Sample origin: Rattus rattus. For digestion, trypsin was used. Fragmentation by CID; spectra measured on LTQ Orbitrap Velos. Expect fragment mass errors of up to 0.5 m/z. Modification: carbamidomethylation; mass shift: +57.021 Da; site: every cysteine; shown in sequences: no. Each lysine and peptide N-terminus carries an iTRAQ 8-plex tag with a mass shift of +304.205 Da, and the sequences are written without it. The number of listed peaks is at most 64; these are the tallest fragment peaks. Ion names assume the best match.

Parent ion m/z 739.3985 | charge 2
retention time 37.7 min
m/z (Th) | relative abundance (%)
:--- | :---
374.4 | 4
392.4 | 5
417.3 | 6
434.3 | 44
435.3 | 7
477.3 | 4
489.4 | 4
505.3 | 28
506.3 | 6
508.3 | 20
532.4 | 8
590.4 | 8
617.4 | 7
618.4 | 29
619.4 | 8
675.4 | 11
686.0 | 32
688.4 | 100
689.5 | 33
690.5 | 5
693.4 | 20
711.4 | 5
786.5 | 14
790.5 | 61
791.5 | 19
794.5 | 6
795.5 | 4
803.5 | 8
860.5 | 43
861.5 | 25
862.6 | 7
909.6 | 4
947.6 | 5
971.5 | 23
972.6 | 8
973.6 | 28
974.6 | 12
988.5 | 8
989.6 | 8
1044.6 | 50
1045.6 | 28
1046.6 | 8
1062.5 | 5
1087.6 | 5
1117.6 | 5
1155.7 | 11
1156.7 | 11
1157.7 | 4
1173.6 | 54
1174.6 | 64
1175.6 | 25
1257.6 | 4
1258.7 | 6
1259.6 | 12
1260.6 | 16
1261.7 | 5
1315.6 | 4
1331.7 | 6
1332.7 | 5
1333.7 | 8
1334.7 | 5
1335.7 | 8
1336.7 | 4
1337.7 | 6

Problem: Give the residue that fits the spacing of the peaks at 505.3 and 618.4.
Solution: Delta = 113.1; match: leucine or isoleucine (L/I) (residue mass 113.1).

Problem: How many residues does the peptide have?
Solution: Residues: 11.

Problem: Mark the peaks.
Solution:
b1 434.3
b1 iso1 435.3
a2 477.3
y4 489.4
b2 505.3
b2 iso1 506.3
a3 590.4
y5 617.4
b3 618.4
b3 iso1 619.4
b4 675.4
y6 688.4
y6 iso1 689.5
y7-17 786.5
b5 790.5
b5 iso1 791.5
y7 803.5
y8 860.5
b6 861.5
b6 iso1 862.6
b7-18 971.5
y9 973.6
y9 iso1 974.6
y10 1044.6
y10 iso1 1045.6
b8 1117.6

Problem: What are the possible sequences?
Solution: EALGDAQQSVR (almost certain)

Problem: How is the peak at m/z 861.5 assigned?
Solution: m/z 861.5 is labelled b6, which refers to the first 6 residues (EALGDA), charge 1+.